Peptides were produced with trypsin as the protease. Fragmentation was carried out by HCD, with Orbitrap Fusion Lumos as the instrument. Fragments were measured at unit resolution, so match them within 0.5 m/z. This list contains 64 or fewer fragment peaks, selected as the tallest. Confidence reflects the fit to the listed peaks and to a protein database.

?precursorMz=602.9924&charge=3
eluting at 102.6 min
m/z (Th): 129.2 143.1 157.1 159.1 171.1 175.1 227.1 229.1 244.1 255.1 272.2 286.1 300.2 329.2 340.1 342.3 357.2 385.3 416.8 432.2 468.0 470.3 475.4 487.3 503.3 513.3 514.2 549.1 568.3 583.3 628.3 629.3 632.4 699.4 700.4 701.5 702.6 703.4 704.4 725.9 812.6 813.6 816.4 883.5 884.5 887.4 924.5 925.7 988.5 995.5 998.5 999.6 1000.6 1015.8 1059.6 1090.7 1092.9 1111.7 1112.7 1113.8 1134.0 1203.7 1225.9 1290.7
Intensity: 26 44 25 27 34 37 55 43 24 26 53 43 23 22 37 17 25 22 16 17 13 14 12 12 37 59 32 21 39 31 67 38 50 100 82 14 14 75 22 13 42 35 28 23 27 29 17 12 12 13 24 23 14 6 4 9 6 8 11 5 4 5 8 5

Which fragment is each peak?
699.4 y6; 628.3 y5; 513.3 y4; 272.2 y2; 286.1 b3; 229.1 b2; 812.6 y7; 175.1 y1; 583.3 b6; 255.1 y2-NH3; 357.2 b4; 157.1 y1-H2O; 998.5 y9; 883.5 y8; 385.3 y3; 329.2 a4; 924.5 b9; 995.5 b10; 725.9 y13 2+; 925.7 b9 isotope; 1111.7 y10

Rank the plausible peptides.
LDGAPELLDALADQLPR
ID confidence: confident, 99%

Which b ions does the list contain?
b2, b3, b4, b6, b9 and b10.

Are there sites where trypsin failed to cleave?
None.

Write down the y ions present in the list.
y1, y2, y3, y4, y5, y6, y7, y8, y9, y10 and y13.

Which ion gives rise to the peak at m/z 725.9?
At m/z 725.9: y13 2+, corresponding to the last 13 residues (PELLDALADQLPR), charge 2+.